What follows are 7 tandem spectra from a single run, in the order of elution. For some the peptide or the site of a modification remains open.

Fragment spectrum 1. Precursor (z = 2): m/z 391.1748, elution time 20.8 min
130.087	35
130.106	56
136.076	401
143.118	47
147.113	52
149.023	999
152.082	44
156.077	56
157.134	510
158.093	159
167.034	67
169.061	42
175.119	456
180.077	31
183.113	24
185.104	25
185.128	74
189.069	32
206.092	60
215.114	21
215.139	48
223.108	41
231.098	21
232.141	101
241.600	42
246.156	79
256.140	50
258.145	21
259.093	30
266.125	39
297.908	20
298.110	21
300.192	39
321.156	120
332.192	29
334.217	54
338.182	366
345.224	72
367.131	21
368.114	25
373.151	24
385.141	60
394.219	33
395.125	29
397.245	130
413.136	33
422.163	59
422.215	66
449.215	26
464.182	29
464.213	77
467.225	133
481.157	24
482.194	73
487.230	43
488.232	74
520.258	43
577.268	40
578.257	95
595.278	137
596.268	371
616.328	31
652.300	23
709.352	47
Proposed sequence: EGIPDAR and an aluminium ion in place of three protons (+23.958 Da), position not fixed by the fragments (0.90)
What each peak is:
130.087	35	unknown
130.106	56	unknown
136.076	401	unknown
143.118	47	unknown
147.113	52	unknown
149.023	999	unknown
152.082	44	unknown
156.077	56	unknown
157.134	510	unknown
158.093	159	y1-NH3
167.034	67	unknown
169.061	42	b2-H2O
175.119	456	y1
180.077	31	unknown
183.113	24	unknown
185.104	25	unknown
185.128	74	unknown
189.069	32	unknown
206.092	60	unknown
215.114	21	unknown
215.139	48	unknown
223.108	41	unknown
231.098	21	unknown
232.141	101	unknown
241.600	42	y4(2+)
246.156	79	y2
256.140	50	unknown
258.145	21	unknown
259.093	30	unknown
266.125	39	unknown
297.908	20	unknown
298.110	21	unknown
300.192	39	unknown
321.156	120	unknown
332.192	29	unknown
334.217	54	unknown
338.182	366	unknown
345.224	72	unknown
367.131	21	y3-H2O
368.114	25	y3-NH3
373.151	24	unknown
385.141	60	y3
394.219	33	unknown
395.125	29	unknown
397.245	130	unknown
413.136	33	unknown
422.163	59	unknown
422.215	66	unknown
449.215	26	unknown
464.182	29	y4-H2O
464.213	77	unknown
467.225	133	unknown
481.157	24	unknown
482.194	73	y4
487.230	43	unknown
488.232	74	unknown
520.258	43	unknown
577.268	40	y5-H2O
578.257	95	y5-NH3
595.278	137	y5
596.268	371	unknown
616.328	31	unknown
652.300	23	y6
709.352	47	unknown

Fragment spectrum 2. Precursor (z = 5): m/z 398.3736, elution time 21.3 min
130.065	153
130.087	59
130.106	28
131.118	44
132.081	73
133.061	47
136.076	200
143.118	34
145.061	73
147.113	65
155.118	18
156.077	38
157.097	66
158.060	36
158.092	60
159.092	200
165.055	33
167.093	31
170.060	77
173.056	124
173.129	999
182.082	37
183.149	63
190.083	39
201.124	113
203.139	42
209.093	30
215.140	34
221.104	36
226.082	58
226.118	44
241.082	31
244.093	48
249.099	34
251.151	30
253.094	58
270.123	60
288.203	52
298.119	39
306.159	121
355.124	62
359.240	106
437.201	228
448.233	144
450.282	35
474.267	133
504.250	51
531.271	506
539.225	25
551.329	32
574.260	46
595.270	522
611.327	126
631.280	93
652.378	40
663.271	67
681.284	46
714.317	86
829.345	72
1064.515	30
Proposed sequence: VGDQWDKQHDM(ox)GHMMR isolated at M+1 (0.75); alternatively VGDQW(ox)DKQHDMGHMMR isolated at M+1 (0.10); alternatively none of these (0.15)
What each peak is under the best match:
130.065	153	unknown
130.087	59	unknown
130.106	28	unknown
131.118	44	unknown
132.081	73	unknown
133.061	47	unknown
136.076	200	unknown
143.118	34	unknown
145.061	73	unknown
147.113	65	unknown
155.118	18	unknown
156.077	38	unknown
157.097	66	b2
158.060	36	unknown
158.092	60	y1-NH3
159.092	200	immonium W
165.055	33	unknown
167.093	31	unknown
170.060	77	unknown
173.056	124	unknown
173.129	999	unknown
182.082	37	unknown
183.149	63	unknown
190.083	39	unknown
201.124	113	unknown
203.139	42	unknown
209.093	30	unknown
215.140	34	unknown
221.104	36	unknown
226.082	58	unknown
226.118	44	unknown
241.082	31	unknown
244.093	48	unknown
249.099	34	unknown
251.151	30	unknown
253.094	58	unknown
270.123	60	unknown
288.203	52	unknown
298.119	39	unknown
306.159	121	y2
355.124	62	unknown
359.240	106	unknown
437.201	228	y3
448.233	144	unknown
450.282	35	unknown
474.267	133	unknown
504.250	51	unknown
531.271	506	unknown
539.225	25	unknown
551.329	32	unknown
574.260	46	y4
595.270	522	unknown
611.327	126	unknown
631.280	93	y5
652.378	40	unknown
663.271	67	unknown
681.284	46	unknown
714.317	86	y6-CH4SO
829.345	72	y7-CH4SO
1064.515	30	unknown

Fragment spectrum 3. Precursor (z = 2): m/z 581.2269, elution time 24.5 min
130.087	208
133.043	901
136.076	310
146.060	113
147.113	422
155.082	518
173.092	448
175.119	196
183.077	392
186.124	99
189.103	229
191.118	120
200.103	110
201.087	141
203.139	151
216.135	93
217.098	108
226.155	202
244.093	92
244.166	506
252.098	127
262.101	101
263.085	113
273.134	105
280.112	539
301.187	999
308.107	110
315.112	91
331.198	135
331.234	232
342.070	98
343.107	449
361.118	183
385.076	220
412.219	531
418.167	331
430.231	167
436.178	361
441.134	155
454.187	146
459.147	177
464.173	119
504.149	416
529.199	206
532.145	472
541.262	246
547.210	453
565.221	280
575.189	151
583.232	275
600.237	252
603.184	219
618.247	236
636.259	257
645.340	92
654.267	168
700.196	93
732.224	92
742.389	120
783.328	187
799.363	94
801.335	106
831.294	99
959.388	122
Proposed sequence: EAC(cam)FAEEGPK + an aluminium ion in place of three protons (+23.958 Da) (site open) (0.90)
What each peak is:
130.087	208	y1-NH3
133.043	901	immonium C(cam)
136.076	310	unknown
146.060	113	unknown
147.113	422	y1
155.082	518	unknown
173.092	448	a2
175.119	196	unknown
183.077	392	b2-H2O
186.124	99	unknown
189.103	229	unknown
191.118	120	unknown
200.103	110	unknown
201.087	141	b2
203.139	151	unknown
216.135	93	unknown
217.098	108	unknown
226.155	202	y2-H2O
244.093	92	unknown
244.166	506	y2
252.098	127	unknown
262.101	101	unknown
263.085	113	unknown
273.134	105	unknown
280.112	539	unknown
301.187	999	y3
308.107	110	unknown
315.112	91	unknown
331.198	135	unknown
331.234	232	unknown
342.070	98	unknown
343.107	449	b3-H2O
361.118	183	b3
385.076	220	unknown
412.219	531	y4-H2O
418.167	331	unknown
430.231	167	y4
436.178	361	unknown
441.134	155	unknown
454.187	146	unknown
459.147	177	unknown
464.173	119	unknown
504.149	416	unknown
529.199	206	unknown
532.145	472	int C(cam)FAE(al)
541.262	246	unknown
547.210	453	unknown
565.221	280	y5-H2O
575.189	151	unknown
583.232	275	y5
600.237	252	unknown
603.184	219	unknown
618.247	236	unknown
636.259	257	y6-H2O
645.340	92	unknown
654.267	168	y6
700.196	93	unknown
732.224	92	b6
742.389	120	unknown
783.328	187	y7-H2O
799.363	94	unknown
801.335	106	y7
831.294	99	unknown
959.388	122	unknown

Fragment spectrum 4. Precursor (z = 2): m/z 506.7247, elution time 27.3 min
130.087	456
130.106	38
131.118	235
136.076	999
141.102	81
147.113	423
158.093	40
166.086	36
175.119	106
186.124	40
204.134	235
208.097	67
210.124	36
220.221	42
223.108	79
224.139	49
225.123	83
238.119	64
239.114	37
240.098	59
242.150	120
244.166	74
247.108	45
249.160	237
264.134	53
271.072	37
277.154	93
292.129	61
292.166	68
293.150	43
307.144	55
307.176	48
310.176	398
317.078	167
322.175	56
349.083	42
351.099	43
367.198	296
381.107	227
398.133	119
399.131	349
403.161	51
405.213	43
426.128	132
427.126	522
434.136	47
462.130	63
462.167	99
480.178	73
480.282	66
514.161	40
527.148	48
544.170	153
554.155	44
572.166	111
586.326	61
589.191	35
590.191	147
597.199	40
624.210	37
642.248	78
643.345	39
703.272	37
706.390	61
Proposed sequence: S(ph)TASYIYK (0.35); alternatively ST(ph)ASYIYK (0.30); alternatively STAS(ph)YIYK (0.20); alternatively none of these (0.15)
What each peak is under the best match:
130.087	456	y1-NH3
130.106	38	unknown
131.118	235	unknown
136.076	999	immonium Y
141.102	81	unknown
147.113	423	y1
158.093	40	unknown
166.086	36	unknown
175.119	106	unknown
186.124	40	unknown
204.134	235	unknown
208.097	67	unknown
210.124	36	unknown
220.221	42	unknown
223.108	79	unknown
224.139	49	unknown
225.123	83	unknown
238.119	64	unknown
239.114	37	unknown
240.098	59	unknown
242.150	120	unknown
244.166	74	unknown
247.108	45	unknown
249.160	237	int YI-CO
264.134	53	unknown
271.072	37	unknown
277.154	93	int YI
292.129	61	unknown
292.166	68	y2-H2O
293.150	43	y2-NH3
307.144	55	unknown
307.176	48	unknown
310.176	398	y2
317.078	167	unknown
322.175	56	unknown
349.083	42	unknown
351.099	43	unknown
367.198	296	unknown
381.107	227	unknown
398.133	119	unknown
399.131	349	a4
403.161	51	unknown
405.213	43	unknown
426.128	132	unknown
427.126	522	b4
434.136	47	unknown
462.130	63	unknown
462.167	99	unknown
480.178	73	unknown
480.282	66	unknown
514.161	40	unknown
527.148	48	unknown
544.170	153	unknown
554.155	44	unknown
572.166	111	b5-H2O
586.326	61	y4
589.191	35	unknown
590.191	147	b5
597.199	40	unknown
624.210	37	unknown
642.248	78	unknown
643.345	39	unknown
703.272	37	b6
706.390	61	unknown

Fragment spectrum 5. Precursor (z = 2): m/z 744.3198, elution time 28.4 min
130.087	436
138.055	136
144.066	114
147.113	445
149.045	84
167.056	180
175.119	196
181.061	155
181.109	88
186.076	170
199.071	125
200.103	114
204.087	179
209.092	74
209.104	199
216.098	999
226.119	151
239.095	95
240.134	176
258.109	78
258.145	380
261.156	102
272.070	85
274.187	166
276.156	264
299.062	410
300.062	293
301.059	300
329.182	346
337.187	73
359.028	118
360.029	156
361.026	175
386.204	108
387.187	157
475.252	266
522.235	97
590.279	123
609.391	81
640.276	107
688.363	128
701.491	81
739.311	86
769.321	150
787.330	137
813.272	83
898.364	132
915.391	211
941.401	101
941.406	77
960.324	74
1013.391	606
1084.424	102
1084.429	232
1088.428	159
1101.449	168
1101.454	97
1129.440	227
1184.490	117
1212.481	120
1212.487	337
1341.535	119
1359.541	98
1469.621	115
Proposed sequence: SQLAPYAEDAQEK and a calcium ion in place of two protons (+37.947 Da), position not fixed by the fragments (0.90)
What each peak is:
130.087	436	y1-NH3
138.055	136	unknown
144.066	114	unknown
147.113	445	y1
149.045	84	unknown
167.056	180	unknown
175.119	196	unknown
181.061	155	unknown
181.109	88	unknown
186.076	170	unknown
199.071	125	b2-NH3
200.103	114	int AQ
204.087	179	unknown
209.092	74	unknown
209.104	199	unknown
216.098	999	b2
226.119	151	unknown
239.095	95	unknown
240.134	176	unknown
258.109	78	int QE
258.145	380	y2-H2O
261.156	102	unknown
272.070	85	unknown
274.187	166	unknown
276.156	264	y2
299.062	410	unknown
300.062	293	unknown
301.059	300	unknown
329.182	346	b3
337.187	73	unknown
359.028	118	unknown
360.029	156	unknown
361.026	175	unknown
386.204	108	y3-H2O
387.187	157	y3-NH3
475.252	266	y4
522.235	97	unknown
590.279	123	y5
609.391	81	unknown
640.276	107	unknown
688.363	128	unknown
701.491	81	unknown
739.311	86	unknown
769.321	150	unknown
787.330	137	unknown
813.272	83	unknown
898.364	132	b8
915.391	211	unknown
941.401	101	unknown
941.406	77	unknown
960.324	74	unknown
1013.391	606	b9
1084.424	102	b10
1084.429	232	unknown
1088.428	159	y9
1101.449	168	unknown
1101.454	97	unknown
1129.440	227	unknown
1184.490	117	a11
1212.481	120	unknown
1212.487	337	b11
1341.535	119	b12
1359.541	98	unknown
1469.621	115	unknown

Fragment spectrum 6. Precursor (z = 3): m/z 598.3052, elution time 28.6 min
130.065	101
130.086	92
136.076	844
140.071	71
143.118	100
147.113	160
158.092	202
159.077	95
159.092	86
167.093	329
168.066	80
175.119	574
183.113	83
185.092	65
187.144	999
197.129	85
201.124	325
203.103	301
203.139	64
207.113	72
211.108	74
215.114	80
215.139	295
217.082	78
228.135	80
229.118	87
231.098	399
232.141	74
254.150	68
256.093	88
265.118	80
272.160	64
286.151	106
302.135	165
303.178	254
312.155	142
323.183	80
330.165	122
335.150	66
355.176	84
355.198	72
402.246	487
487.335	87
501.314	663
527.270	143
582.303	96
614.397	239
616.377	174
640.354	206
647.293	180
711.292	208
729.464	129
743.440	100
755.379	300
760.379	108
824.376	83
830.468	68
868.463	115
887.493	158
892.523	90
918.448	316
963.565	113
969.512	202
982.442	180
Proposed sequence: (cam)-HKQYYEGSEIVVAGR (0.55); alternatively H(cam)KQYYEGSEIVVAGR (0.10); alternatively HK(cam)QYYEGSEIVVAGR (0.05); alternatively none of these (0.30)
What each peak is under the best match:
130.065	101	unknown
130.086	92	unknown
136.076	844	immonium Y
140.071	71	unknown
143.118	100	unknown
147.113	160	unknown
158.092	202	y1-NH3
159.077	95	unknown
159.092	86	unknown
167.093	329	a1
168.066	80	unknown
175.119	574	y1
183.113	83	unknown
185.092	65	unknown
187.144	999	unknown
197.129	85	unknown
201.124	325	unknown
203.103	301	unknown
203.139	64	unknown
207.113	72	unknown
211.108	74	unknown
215.114	80	y2-NH3
215.139	295	unknown
217.082	78	unknown
228.135	80	int VAG
229.118	87	unknown
231.098	399	unknown
232.141	74	y2
254.150	68	unknown
256.093	88	unknown
265.118	80	unknown
272.160	64	unknown
286.151	106	y3-NH3
302.135	165	unknown
303.178	254	y3
312.155	142	int SEI-H2O
323.183	80	b2
330.165	122	int SEI
335.150	66	unknown
355.176	84	unknown
355.198	72	unknown
402.246	487	y4
487.335	87	unknown
501.314	663	y5
527.270	143	unknown
582.303	96	unknown
614.397	239	y6
616.377	174	unknown
640.354	206	unknown
647.293	180	unknown
711.292	208	unknown
729.464	129	unknown
743.440	100	y7
755.379	300	unknown
760.379	108	unknown
824.376	83	unknown
830.468	68	y8
868.463	115	unknown
887.493	158	y9
892.523	90	unknown
918.448	316	unknown
963.565	113	unknown
969.512	202	unknown
982.442	180	unknown

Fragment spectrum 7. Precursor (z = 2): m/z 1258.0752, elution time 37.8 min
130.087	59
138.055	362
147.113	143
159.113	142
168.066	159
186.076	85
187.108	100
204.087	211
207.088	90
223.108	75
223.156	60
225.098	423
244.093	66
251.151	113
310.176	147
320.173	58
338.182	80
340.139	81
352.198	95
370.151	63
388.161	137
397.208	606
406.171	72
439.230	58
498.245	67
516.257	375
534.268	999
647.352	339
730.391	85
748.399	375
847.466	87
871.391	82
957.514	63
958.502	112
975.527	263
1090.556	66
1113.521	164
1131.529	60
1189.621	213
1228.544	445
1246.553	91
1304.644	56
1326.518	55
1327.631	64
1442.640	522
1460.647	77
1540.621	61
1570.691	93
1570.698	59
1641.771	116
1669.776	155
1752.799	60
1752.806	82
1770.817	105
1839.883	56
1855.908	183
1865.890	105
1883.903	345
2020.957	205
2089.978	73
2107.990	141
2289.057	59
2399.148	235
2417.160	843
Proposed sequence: SVS(ph)GESGERLEDVDQVTLHSYK (0.65); alternatively SVSGES(ph)GERLEDVDQVTLHSYK (0.20); alternatively S(ph)VSGESGERLEDVDQVTLHSYK (0.15)
What each peak is under the best match:
130.087	59	y1-NH3
138.055	362	unknown
147.113	143	y1
159.113	142	a2
168.066	159	unknown
186.076	85	unknown
187.108	100	b2
204.087	211	unknown
207.088	90	int HS-H2O
223.108	75	unknown
223.156	60	int LH-CO
225.098	423	int HS
244.093	66	int DQ
251.151	113	int LH
310.176	147	y2
320.173	58	int LHS-H2O
338.182	80	int LHS
340.139	81	unknown
352.198	95	int TLH
370.151	63	int HSY-H2O
388.161	137	int HSY
397.208	606	y3
406.171	72	unknown
439.230	58	int TLHS
498.245	67	unknown
516.257	375	y4-H2O
534.268	999	y4
647.352	339	y5
730.391	85	y6-H2O
748.399	375	y6
847.466	87	y7
871.391	82	b9-H3PO4
957.514	63	y8-H2O
958.502	112	y8-NH3
975.527	263	y8
1090.556	66	y9
1113.521	164	b11-H3PO4
1131.529	60	unknown
1189.621	213	y10
1228.544	445	b12-H3PO4
1246.553	91	unknown
1304.644	56	y11
1326.518	55	b12
1327.631	64	unknown
1442.640	522	b14-H3PO4
1460.647	77	unknown
1540.621	61	b14
1570.691	93	unknown
1570.698	59	b15-H3PO4
1641.771	116	unknown
1669.776	155	b16-H3PO4
1752.799	60	unknown
1752.806	82	unknown
1770.817	105	b17-H3PO4
1839.883	56	unknown
1855.908	183	unknown
1865.890	105	unknown
1883.903	345	b18-H3PO4
2020.957	205	b19-H3PO4
2089.978	73	unknown
2107.990	141	b20-H3PO4
2289.057	59	unknown
2399.148	235	unknown
2417.160	843	unknown

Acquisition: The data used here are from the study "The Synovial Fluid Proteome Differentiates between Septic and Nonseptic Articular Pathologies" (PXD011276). Derived from Equus caballus. Sample details: material: synovial fluid; health: osteochondrosis; extract: ProteoMiner low-abundance protein enrichment, on-bead tryptic digest. The digestion used trypsin. The peptides were measured on Q Exactive.